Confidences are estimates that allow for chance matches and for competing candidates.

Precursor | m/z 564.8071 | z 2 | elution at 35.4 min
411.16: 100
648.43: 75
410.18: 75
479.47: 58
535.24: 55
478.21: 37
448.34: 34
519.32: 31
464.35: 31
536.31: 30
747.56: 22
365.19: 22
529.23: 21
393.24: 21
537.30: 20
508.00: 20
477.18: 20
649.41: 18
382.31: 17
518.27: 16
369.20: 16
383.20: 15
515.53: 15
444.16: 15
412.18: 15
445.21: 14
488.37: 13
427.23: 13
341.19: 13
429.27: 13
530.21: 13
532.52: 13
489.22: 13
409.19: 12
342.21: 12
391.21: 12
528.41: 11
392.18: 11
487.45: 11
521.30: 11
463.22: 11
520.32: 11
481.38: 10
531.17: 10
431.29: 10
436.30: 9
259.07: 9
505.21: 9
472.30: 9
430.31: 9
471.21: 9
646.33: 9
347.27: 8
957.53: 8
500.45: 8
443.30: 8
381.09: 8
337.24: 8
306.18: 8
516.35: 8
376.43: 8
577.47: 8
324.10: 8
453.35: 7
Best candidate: NGPLVISGPM(ox)K
Probability correct: 99%
Monoisotopic mass: 1127.6009 Da; Error: -1.1 ppm; Matched intensity: 33%; Backbone bonds with an ion: 7 of 10; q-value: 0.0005
Annotated peaks: b4 at 382.31, y3 at 391.21, y4 at 448.34, a5 at 453.35, b5-NH3 at 464.35, y9 2+ at 479.47, b5 at 481.38, y10 2+ at 508.00, y5-NH3 at 518.27, y5 at 535.24, b6-NH3 at 577.47, y6 at 648.43, y6 isotope at 649.41, y7 at 747.56, y9 at 957.53

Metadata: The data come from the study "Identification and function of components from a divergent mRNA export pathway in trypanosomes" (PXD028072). Sample species: Trypanosoma cruzi Dm28c. Conditions of this sample: strain: Dm28c; treatment: pull-down bait TceIF4AIII. Peptides were produced with trypsin as the protease. The instrument was LTQ Orbitrap XL ETD. The fragment scans are low resolution (about ±0.5 m/z).